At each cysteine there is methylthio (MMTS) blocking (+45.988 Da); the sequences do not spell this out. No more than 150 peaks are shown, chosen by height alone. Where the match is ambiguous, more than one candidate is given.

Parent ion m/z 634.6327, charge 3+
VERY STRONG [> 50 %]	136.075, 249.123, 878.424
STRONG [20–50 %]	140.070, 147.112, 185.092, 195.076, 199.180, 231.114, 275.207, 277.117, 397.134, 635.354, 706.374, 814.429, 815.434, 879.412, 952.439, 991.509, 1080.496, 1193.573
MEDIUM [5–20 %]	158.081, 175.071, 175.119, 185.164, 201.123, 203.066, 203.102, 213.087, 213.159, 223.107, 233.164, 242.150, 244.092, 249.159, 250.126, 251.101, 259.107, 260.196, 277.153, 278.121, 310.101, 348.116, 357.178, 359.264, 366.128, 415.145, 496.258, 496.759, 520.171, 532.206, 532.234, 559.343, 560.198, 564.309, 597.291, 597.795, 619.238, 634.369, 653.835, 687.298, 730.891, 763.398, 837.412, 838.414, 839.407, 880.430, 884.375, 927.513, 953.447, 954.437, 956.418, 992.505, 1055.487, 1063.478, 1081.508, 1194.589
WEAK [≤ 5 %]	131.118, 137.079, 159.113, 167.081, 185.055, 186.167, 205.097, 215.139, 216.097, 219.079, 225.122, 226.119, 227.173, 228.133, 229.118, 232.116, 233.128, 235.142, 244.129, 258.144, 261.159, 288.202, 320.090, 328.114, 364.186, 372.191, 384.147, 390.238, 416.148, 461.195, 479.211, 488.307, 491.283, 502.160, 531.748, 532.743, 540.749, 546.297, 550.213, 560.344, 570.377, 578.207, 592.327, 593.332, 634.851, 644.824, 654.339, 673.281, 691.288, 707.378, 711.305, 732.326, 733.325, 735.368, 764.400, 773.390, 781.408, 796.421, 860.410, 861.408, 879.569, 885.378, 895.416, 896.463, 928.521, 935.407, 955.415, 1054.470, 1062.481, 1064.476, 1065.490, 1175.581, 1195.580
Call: ETDSYLLQDMNTTDKK (0.99)
Calculated mass: 1900.8724 Da
Intensity explained: 31%
Bond coverage: 12 of 15
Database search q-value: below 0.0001
Precursor neutral mass: 1900.876 Da
Residues whose order the peaks leave open: E1-S4
Assigned peaks: {"136.075": "Imm-Y", "137.079": "Imm-Y iso1", "147.112": "y1", "203.102": "a2", "213.087": "b2-H2O", "275.207": "y2", "328.114": "b3-H2O", "348.116": "internal DSY-H2O", "357.178": "internal LQD", "364.186": "internal SYL", "366.128": "internal DSY", "390.238": "y3", "415.145": "b4-H2O", "416.148": "b4-H2O iso1", "479.211": "internal DSYL", "491.283": "y4", "531.748": "y9-H2O++", "532.234": "y9-NH3++", "540.749": "y9++", "578.207": "b5-H2O", "592.327": "y5", "593.332": "y5 iso1", "597.291": "y10++", "597.795": "y10++ iso1", "644.824": "y11-H2O++", "653.835": "y11++", "654.339": "y11++ iso1", "691.288": "b6-H2O", "706.374": "y6", "707.378": "y6 iso1", "735.368": "y12++", "837.412": "y7", "838.414": "y7 iso1", "935.407": "y8-NH3", "952.439": "y8", "953.447": "y8 iso1", "1062.481": "y9-H2O", "1063.478": "y9-NH3", "1064.476": "y9-NH3 iso1", "1080.496": "y9", "1081.508": "y9 iso1", "1175.581": "y10-H2O", "1193.573": "y10"}

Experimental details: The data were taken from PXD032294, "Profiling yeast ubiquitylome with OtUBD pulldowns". The sample is from Saccharomyces cerevisiae. Sample details: material: whole cell lysate, affinity pulldown eluate; medium: YPD; time: mid-exponential phase. Digested with trypsin. Spectra were acquired on Q Exactive.